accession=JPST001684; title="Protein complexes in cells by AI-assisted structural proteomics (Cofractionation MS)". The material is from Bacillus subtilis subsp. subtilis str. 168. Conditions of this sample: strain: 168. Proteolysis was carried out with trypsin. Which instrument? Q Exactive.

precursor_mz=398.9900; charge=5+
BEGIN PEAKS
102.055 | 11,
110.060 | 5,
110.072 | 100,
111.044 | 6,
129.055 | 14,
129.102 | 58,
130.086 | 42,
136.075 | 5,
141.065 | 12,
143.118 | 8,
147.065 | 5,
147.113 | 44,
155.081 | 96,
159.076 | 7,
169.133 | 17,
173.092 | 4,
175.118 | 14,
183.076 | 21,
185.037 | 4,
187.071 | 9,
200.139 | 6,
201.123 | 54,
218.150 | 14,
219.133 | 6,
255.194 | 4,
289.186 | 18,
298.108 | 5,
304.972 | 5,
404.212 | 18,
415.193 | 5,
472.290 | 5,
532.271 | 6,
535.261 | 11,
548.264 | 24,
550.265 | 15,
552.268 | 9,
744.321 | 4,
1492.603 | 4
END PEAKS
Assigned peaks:
110.072  imm(H)
129.102  y1-H2O
201.123  y2-NH3
147.113  y1
130.086  y1-NH3
183.076  b2-H2O
404.212  y4
289.186  y3
218.150  y2
102.055  a1
187.071  AD internal
159.076  AD-CO internal
200.139  y2-H2O
532.271  y5
415.193  ERE internal
173.092  a2
ID: EADIEREEHVNHQDAAK
ID confidence: fairly high
Modifications: none
Chemical formula: C81H127N27O32
Monoisotopic mass: 1989.9140 Da
Backbone bonds with an ion: 5 of 16
Protein: PTS system sucrose-specific EIIBC component (sacP, P05306)
Protein's organism: Bacillus subtilis
Order not shown by the fragments: E1-H12